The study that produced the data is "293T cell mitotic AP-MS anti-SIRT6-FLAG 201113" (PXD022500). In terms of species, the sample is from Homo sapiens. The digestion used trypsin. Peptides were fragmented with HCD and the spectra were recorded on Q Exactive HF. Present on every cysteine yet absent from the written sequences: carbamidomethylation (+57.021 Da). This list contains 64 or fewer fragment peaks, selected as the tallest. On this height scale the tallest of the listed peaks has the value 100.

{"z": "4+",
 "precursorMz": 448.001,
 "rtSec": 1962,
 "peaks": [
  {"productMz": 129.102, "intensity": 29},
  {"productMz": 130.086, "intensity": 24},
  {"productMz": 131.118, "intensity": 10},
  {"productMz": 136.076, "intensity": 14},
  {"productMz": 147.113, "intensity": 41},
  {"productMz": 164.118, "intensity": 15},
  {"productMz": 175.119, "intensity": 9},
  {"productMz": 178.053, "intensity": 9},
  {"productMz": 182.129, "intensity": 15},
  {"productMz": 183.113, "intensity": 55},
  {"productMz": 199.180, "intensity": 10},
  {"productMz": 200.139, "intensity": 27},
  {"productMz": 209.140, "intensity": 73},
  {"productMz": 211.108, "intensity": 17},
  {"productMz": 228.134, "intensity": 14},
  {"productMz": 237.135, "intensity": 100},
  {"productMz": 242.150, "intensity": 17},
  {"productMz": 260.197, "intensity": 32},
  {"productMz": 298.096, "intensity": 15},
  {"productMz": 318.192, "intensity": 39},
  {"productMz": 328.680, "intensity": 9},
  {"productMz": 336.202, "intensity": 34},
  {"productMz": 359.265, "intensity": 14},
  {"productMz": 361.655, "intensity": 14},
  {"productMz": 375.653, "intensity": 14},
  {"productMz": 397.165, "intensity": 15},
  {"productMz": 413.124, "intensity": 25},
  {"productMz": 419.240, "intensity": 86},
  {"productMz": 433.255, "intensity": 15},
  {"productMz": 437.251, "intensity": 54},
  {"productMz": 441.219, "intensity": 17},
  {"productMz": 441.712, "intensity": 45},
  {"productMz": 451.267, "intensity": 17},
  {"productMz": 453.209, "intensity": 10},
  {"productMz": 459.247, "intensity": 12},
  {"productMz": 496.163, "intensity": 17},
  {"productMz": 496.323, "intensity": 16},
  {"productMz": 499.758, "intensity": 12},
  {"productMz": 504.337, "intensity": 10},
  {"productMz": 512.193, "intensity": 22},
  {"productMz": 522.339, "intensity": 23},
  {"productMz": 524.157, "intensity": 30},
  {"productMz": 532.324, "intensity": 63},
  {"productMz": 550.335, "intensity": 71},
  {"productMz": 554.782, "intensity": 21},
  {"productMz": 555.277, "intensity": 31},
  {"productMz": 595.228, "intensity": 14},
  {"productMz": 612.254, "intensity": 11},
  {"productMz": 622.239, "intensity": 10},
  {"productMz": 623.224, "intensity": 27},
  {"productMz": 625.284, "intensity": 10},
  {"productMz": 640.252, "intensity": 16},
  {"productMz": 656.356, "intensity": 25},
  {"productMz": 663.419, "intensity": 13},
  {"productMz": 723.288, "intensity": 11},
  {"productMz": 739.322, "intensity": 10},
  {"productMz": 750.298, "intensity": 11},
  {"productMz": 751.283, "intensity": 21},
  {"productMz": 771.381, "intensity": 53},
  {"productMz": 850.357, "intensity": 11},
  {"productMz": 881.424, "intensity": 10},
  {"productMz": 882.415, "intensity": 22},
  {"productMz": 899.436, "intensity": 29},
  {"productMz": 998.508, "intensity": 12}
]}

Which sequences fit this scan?
HVVTLLQVQDCHVLK 99%

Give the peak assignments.
147.113: y1
260.197: y2
359.265: y3
496.323: y4
656.356: y5
328.680: y5²⁺
771.381: y6
899.436: y7
998.508: y8
499.758: y8²⁺
237.135: b2
336.202: b3
437.251: b4
550.335: b5
663.419: b6
129.102: y1-H2O
130.086: y1-NH3
881.424: y7-H2O
882.415: y7-NH3
441.219: y7-H2O²⁺
441.712: y7-NH3²⁺
554.782: y9-H2O²⁺
555.277: y9-NH3²⁺
318.192: b3-H2O
419.240: b4-H2O
532.324: b5-H2O
209.140: a2
522.339: a5
200.139: int(QV-CO)
228.134: int(QV)
242.150: int(LQ)
298.096: int(CH)
397.165: int(CHV)
413.124: int(DCH)
512.193: int(DCHV)

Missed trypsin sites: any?
None.

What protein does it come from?
Large ribosomal subunit protein uL3m (MRPL3, P09001), residues 117 to 131.

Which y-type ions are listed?
y1, y2, y3, y4, y5, y6, y7 and y8.